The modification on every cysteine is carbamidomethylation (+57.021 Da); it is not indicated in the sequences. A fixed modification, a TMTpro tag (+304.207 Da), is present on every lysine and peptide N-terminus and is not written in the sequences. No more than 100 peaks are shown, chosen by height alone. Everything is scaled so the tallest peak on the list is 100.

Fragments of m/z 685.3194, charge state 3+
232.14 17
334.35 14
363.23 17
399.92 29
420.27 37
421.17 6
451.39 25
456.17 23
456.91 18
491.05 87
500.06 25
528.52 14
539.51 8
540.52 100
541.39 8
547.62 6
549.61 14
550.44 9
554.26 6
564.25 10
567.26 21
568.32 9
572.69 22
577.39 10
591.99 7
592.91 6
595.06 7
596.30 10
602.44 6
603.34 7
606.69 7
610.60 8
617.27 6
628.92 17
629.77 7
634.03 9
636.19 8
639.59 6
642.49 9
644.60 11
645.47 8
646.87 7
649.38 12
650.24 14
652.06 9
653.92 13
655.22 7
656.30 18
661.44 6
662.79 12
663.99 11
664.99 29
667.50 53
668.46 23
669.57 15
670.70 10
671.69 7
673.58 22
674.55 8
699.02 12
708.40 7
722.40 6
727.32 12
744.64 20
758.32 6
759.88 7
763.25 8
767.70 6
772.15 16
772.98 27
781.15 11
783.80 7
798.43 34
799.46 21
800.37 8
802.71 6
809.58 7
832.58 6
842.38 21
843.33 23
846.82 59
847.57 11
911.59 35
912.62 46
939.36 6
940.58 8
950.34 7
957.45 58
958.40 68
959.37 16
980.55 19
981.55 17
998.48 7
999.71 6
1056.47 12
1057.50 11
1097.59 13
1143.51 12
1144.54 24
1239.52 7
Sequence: YQAMLSVDDCFGMGR
Match confidence: 99%
Modifications: only the fixed ones
Chemical formula: C81[13C]7H137N21[15N]2O27S3
Share of listed intensity explained: 40%
Cleavages seen: 13 of 14
Source protein: Prolyl 4-hydroxylase subunit alpha-2 (P4HA2, O15460)
Location: 160-174
Order taken from the database: Y1-Q2
Labelled peaks: 232.14: y2 | 363.23: y3 | 420.27: y4 | 567.26: y5 | 727.32: y6 | 842.38: y7 | 957.45: y8 | 1056.47: y9 | 1143.51: y10 | 628.92: y11(2+) | 596.30: b2 | 667.50: b3 | 798.43: b4 | 911.59: b5 | 998.48: b6 | 1097.59: b7 | 549.61: b7(2+) | 744.64: b10(2+) | 846.82: b12(2+) | 940.58: b14(2+) | 939.36: y8-H2O | 649.38: b3-H2O | 980.55: b6-H2O | 540.52: b7-H2O(2+) | 421.17: y4 M+1 | 568.32: y5 M+1 | 668.46: b3 M+1 | 799.46: b4 M+1

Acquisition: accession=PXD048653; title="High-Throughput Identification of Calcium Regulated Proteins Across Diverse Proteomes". The sample was obtained from Homo sapiens. Recorded for this sample: strain: HEK293T; material: cell lysate, soluble fraction after heating; treatment: thermal gradient 42-62 °C (PISA); fraction: 3. The digestion used trypsin. Peptides were fragmented with CID and the spectra were recorded on Orbitrap Eclipse. Low-resolution MS/MS; allow 0.5 m/z on fragment masses.